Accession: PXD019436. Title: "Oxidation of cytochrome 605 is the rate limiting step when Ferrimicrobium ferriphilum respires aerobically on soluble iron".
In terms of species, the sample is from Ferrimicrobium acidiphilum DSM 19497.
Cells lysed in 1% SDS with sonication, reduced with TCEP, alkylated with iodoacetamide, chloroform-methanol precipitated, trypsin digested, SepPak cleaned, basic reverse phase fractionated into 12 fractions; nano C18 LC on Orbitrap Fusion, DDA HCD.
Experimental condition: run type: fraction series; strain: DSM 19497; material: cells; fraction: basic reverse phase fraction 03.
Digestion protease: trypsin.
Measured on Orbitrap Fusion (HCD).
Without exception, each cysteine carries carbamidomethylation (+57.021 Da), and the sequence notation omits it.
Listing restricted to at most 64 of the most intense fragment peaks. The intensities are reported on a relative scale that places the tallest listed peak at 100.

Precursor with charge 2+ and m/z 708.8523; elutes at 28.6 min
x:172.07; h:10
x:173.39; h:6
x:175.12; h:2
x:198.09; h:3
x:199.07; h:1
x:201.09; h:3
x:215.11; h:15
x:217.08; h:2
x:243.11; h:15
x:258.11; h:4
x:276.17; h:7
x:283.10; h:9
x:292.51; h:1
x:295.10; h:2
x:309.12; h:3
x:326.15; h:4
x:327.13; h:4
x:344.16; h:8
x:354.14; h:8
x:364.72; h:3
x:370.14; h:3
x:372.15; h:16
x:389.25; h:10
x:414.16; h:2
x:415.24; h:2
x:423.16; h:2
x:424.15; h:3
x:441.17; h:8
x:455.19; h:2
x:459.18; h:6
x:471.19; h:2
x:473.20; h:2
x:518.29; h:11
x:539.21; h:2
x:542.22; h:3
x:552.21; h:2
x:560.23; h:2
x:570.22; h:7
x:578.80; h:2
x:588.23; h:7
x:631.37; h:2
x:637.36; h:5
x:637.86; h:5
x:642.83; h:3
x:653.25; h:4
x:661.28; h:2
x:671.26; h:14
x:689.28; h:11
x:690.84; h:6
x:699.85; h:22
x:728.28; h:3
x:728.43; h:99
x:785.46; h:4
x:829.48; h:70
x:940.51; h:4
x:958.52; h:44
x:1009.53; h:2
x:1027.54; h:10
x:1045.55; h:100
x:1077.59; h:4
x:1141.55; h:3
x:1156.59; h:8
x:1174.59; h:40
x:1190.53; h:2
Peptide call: GGGAESETPIELTR [99%]
PTMs: none
Formula: C58H97N17O24
Calculated monoisotopic mass: 1415.6892 Da
Precursor error: +0.6 ppm
Cleavages seen: 10 of 13
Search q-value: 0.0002
Protein match: Shikimate dehydrogenase (NADP(+)) (aroE, A0A0D8FXQ3)
Fragment matches:
x:172.07; h:10; assignment:b3
x:173.39; h:6; assignment:none
x:175.12; h:2; assignment:y1
x:198.09; h:3; assignment:none
x:199.07; h:1; assignment:int(ES-H2O)
x:201.09; h:3; assignment:int(AE)
x:215.11; h:15; assignment:a4
x:217.08; h:2; assignment:int(ES)
x:243.11; h:15; assignment:b4
x:258.11; h:4; assignment:int(GAE)
x:276.17; h:7; assignment:y2
x:283.10; h:9; assignment:none
x:292.51; h:1; assignment:none
x:295.10; h:2; assignment:none
x:309.12; h:3; assignment:none
x:326.15; h:4; assignment:none
x:327.13; h:4; assignment:none
x:344.16; h:8; assignment:a5
x:354.14; h:8; assignment:b5-H2O
x:364.72; h:3; assignment:none
x:370.14; h:3; assignment:none
x:372.15; h:16; assignment:b5
x:389.25; h:10; assignment:y3
x:414.16; h:2; assignment:none
x:415.24; h:2; assignment:none
x:423.16; h:2; assignment:none
x:424.15; h:3; assignment:none
x:441.17; h:8; assignment:b6-H2O
x:455.19; h:2; assignment:none
x:459.18; h:6; assignment:b6
x:471.19; h:2; assignment:none
x:473.20; h:2; assignment:none
x:518.29; h:11; assignment:y4
x:539.21; h:2; assignment:none
x:542.22; h:3; assignment:none
x:552.21; h:2; assignment:none
x:560.23; h:2; assignment:a7
x:570.22; h:7; assignment:b7-H2O
x:578.80; h:2; assignment:y10-H2O 2+
x:588.23; h:7; assignment:b7
x:631.37; h:2; assignment:none
x:637.36; h:5; assignment:none
x:637.86; h:5; assignment:none
x:642.83; h:3; assignment:y12-H2O 2+
x:653.25; h:4; assignment:none
x:661.28; h:2; assignment:a8
x:671.26; h:14; assignment:b8-H2O
x:689.28; h:11; assignment:b8
x:690.84; h:6; assignment:none
x:699.85; h:22; assignment:parent-H2O 2+
x:728.28; h:3; assignment:none
x:728.43; h:99; assignment:y6
x:785.46; h:4; assignment:none
x:829.48; h:70; assignment:y7
x:940.51; h:4; assignment:y8-H2O
x:958.52; h:44; assignment:y8
x:1009.53; h:2; assignment:none
x:1027.54; h:10; assignment:y9-H2O
x:1045.55; h:100; assignment:y9
x:1077.59; h:4; assignment:none
x:1141.55; h:3; assignment:none
x:1156.59; h:8; assignment:y10-H2O
x:1174.59; h:40; assignment:y10
x:1190.53; h:2; assignment:none